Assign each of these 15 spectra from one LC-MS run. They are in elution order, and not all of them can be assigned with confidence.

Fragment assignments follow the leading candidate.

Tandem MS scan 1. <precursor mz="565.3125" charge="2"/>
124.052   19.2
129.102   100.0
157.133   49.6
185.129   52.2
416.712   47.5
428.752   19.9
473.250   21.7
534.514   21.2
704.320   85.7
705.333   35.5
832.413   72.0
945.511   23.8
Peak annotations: 129.102 y1-H2O, 157.133 a2, 185.129 b2, 416.712 y8++, 473.250 y9++, 704.320 y7, 832.413 y8, 945.511 y9
Best match: ALIKNEGDAAK (90%)
Elemental formula: C48H84N14O17
Cleavages seen: 3 of 10
Taxon: Eubacterium maltosivorans

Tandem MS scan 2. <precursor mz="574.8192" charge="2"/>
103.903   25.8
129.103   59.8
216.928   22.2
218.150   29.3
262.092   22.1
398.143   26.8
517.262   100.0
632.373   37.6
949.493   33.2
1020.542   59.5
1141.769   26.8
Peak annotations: 129.103 y1-H2O, 218.150 y2, 517.262 y5, 632.373 b6, 949.493 y9, 1020.542 y10
Best match: KAGYLVPSDAK (90%)
Elemental formula: C52H85N13O16
Cleavages seen: 4 of 10
Taxon: Eubacterium maltosivorans

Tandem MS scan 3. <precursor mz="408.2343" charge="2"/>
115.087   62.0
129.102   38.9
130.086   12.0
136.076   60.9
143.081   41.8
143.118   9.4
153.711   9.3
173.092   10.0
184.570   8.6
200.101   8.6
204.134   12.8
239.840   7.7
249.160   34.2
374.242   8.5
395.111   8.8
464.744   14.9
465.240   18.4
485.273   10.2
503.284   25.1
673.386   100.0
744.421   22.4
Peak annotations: 115.087 a2, 129.102 y1-H2O, 130.086 y1-NH3, 143.081 b2, 200.101 b3, 374.242 y3, 485.273 y4-H2O, 503.284 y4, 673.386 y6, 744.421 y7
Best match: AAGLENLK (99%)
Elemental formula: C35H62N10O12
Cleavages seen: 5 of 7
Taxon: Eubacterium maltosivorans

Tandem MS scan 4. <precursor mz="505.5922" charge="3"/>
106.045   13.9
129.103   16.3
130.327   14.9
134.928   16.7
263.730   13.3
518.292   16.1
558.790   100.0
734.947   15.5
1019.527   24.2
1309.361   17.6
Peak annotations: 129.103 y1-H2O, 518.292 y4, 558.790 y10++, 1019.527 y9
Best match: ANGGVPGMEAINKEK (60%); or something else (40%)

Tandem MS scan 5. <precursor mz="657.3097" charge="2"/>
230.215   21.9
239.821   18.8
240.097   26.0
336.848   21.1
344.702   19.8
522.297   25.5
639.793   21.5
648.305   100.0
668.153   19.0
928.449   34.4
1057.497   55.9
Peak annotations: 240.097 b2-NH3, 522.297 y4, 648.305 precursor-H2O++, 928.449 y7, 1057.497 y8
Best match: QQEDYQAYIR (90%)
Elemental formula: C57H84N16O20
Cleavages seen: 3 of 9
Taxon: Eubacterium maltosivorans

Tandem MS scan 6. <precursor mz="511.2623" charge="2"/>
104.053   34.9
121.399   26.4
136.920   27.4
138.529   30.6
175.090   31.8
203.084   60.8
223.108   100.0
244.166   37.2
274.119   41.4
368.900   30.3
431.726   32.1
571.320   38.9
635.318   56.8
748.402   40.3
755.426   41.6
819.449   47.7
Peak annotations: 104.053 Imm-M, 175.090 a2, 203.084 b2, 274.119 b3, 571.320 y5-CH4SO, 635.318 y5, 748.402 y6, 819.449 y7
Best match: MAALELAM(ox)R (90%)
Elemental formula: C42H76N12O13S2
Cleavages seen: 3 of 8
Taxon: Eubacterium maltosivorans

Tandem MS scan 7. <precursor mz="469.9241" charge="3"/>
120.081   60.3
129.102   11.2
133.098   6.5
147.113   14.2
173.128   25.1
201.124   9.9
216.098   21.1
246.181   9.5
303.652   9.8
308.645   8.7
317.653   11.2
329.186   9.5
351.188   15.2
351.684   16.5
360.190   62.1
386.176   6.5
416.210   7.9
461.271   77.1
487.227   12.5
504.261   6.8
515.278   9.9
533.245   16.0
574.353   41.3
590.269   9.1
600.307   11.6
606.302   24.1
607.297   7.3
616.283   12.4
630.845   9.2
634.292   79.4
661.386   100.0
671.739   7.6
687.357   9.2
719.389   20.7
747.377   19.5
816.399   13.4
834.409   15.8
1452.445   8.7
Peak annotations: 120.081 Imm-F, 129.102 y1-H2O, 147.113 y1, 173.128 int. LS-CO, 201.124 int. LS, 216.098 int. TN, 246.181 y2, 308.645 b5-H2O++, 317.653 b5++, 386.176 int. NRD, 416.210 int. SITN, 461.271 y4, 487.227 int. NRDT, 533.245 b4, 574.353 y5, 606.302 a5, 616.283 b5-H2O, 630.845 y11++, 634.292 b5, 661.386 y6, 747.377 b6, 816.399 b7-H2O, 834.409 b7
Best match: FNRDTLSITNVK (99%)
Elemental formula: C61H102N18O20
Cleavages seen: 8 of 11
Taxon: Eubacterium maltosivorans

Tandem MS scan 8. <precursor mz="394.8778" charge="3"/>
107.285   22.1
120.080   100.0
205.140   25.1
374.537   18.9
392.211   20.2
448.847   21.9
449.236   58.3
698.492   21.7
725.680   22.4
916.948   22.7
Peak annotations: 120.080 Imm-F, 392.211 y4, 449.236 y5
Best match: VKMDLFGSTGK (60%); or something else (40%)

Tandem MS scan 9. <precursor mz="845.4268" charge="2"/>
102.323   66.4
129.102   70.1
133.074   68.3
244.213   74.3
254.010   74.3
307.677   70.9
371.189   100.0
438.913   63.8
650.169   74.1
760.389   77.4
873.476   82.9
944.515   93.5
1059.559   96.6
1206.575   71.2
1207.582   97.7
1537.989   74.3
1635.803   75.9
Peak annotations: 129.102 y1-H2O, 371.189 b4, 760.389 y8, 873.476 y9, 944.515 y10, 1059.559 y11, 1206.575 y12, 1207.582 y12 13C
Best match: LAGEIM(ox)DALNNSGAAVK (90%)
Elemental formula: C70H120N20O26S
Cleavages seen: 6 of 16
Taxon: Eubacterium maltosivorans

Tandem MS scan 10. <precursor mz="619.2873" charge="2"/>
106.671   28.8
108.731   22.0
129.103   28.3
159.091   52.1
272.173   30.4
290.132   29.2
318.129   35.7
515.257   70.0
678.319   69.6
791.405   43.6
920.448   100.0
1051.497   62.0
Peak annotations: 159.091 Imm-W, 272.173 y2, 290.132 a2, 318.129 b2, 515.257 y5, 678.319 y6, 791.405 y7, 920.448 y8, 1051.497 y9
Best match: WMELYGGEPR (99%)
Elemental formula: C56H80N14O16S
Cleavages seen: 6 of 9
Taxon: Eubacterium maltosivorans

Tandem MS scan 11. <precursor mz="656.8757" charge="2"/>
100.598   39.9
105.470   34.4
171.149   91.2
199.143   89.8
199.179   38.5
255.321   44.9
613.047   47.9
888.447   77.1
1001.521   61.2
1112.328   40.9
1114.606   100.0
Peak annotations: 171.149 a2, 199.143 b2, 888.447 y8, 1001.521 y9, 1114.606 y10
Best match: VVLLEDVQNVGK (90%)
Elemental formula: C58H101N15O19
Cleavages seen: 3 of 11
Taxon: Eubacterium maltosivorans

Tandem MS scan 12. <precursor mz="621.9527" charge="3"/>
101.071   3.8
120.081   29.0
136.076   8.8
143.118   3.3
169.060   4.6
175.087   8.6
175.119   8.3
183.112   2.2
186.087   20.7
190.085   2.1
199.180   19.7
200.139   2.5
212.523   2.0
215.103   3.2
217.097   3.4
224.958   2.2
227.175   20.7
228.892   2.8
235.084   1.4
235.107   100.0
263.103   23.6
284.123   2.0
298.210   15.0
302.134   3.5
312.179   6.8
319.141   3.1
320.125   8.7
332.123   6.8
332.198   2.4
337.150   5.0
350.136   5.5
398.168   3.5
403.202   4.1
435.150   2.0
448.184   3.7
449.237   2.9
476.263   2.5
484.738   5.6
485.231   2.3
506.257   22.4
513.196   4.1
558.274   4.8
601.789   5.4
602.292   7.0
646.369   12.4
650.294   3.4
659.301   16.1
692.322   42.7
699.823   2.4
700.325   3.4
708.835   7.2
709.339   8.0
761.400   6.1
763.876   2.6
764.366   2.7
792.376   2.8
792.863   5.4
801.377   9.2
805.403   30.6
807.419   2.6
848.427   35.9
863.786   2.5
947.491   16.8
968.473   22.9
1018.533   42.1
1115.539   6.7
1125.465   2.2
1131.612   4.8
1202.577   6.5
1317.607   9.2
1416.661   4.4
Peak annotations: 101.071 Imm-Q, 120.081 Imm-F, 136.076 Imm-Y, 175.119 y1, 186.087 int. GQ, 215.103 int. VD, 235.107 a2, 263.103 b2, 284.123 int. VDS-H2O, 302.134 int. VDS, 312.179 y2, 320.125 b3, 332.123 int. DSF-H2O, 350.136 int. DSF, 403.202 y7++, 448.184 b4, 449.237 y3, 484.738 y8++, 506.257 y4, 513.196 int. DSFY, 558.274 y9++, 601.789 y10++, 602.292 y10++ 13C, 650.294 y11-H2O++, 659.301 y11++, 692.322 y6, 699.823 y12-H2O++, 700.325 y12-NH3++, 708.835 y12++, 709.339 y12++ 13C, 792.376 y14-H2O++, 792.863 y14-NH3++, 801.377 y14++, 805.403 y7, 968.473 y8, 1115.539 y9, 1202.577 y10, 1317.607 y11, 1416.661 y12
Best match: DFGQVDSFYIADGHHR (99%)
Elemental formula: C83H114N24O26
Cleavages seen: 13 of 15
Taxon: Eubacterium maltosivorans
Probable second peptide in the scan: ILAVSDGIMVAR (2+, m/z 622.86): 227.175 b2, 298.210 b3, 476.263 y4, 646.369 y6, 761.400 y7, 848.427 y8, 1018.533 y10

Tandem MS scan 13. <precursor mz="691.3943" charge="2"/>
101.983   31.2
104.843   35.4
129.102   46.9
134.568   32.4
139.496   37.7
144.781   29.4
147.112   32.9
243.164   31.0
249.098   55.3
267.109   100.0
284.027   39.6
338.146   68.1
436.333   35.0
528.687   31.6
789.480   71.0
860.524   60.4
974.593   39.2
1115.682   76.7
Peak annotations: 129.102 y1-H2O, 147.112 y1, 249.098 b2-H2O, 267.109 b2, 338.146 b3, 789.480 y7, 860.524 y8, 1115.682 y11
Best match: EHAALAPVYLGIK (90%)
Elemental formula: C65H104N16O17
Cleavages seen: 5 of 12
Taxon: Eubacterium maltosivorans

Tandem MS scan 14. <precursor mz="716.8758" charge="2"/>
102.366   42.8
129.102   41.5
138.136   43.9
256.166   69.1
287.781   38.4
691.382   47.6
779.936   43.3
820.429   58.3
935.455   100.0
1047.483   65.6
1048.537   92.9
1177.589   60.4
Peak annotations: 129.102 a2, 256.166 b3, 691.382 y6, 820.429 y7, 935.455 y8, 1048.537 y9, 1177.589 y10
Best match: GVVELDEAFQVAR (90%)
Elemental formula: C63H101N17O21
Cleavages seen: 5 of 12
Taxon: Eubacterium maltosivorans

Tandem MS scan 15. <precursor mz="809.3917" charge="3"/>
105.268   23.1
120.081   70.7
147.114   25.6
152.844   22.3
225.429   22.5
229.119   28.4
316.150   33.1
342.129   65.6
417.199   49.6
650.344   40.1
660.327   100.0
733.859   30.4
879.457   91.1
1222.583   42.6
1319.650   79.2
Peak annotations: 120.081 Imm-F, 147.114 y1, 229.119 int. EV, 316.150 int. VES, 342.129 int. PED, 417.199 b4, 650.344 y6, 660.327 y12++, 733.859 y13++, 879.457 y8, 1222.583 y11, 1319.650 y12
Best match: SSIEVESVEFPEDVTQADFVAK (90%)
Elemental formula: C107H164N24O40
Cleavages seen: 7 of 21
Taxon: Eubacterium maltosivorans

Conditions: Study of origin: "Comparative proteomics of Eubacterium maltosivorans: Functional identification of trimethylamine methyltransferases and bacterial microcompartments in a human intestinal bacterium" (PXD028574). Organism: Eubacterium maltosivorans. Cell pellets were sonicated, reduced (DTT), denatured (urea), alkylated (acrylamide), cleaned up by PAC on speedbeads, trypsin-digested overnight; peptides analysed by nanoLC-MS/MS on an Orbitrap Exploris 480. The digesting enzyme was trypsin. Tandem mass spectra were obtained on Orbitrap Exploris 480 by means of HCD fragmentation.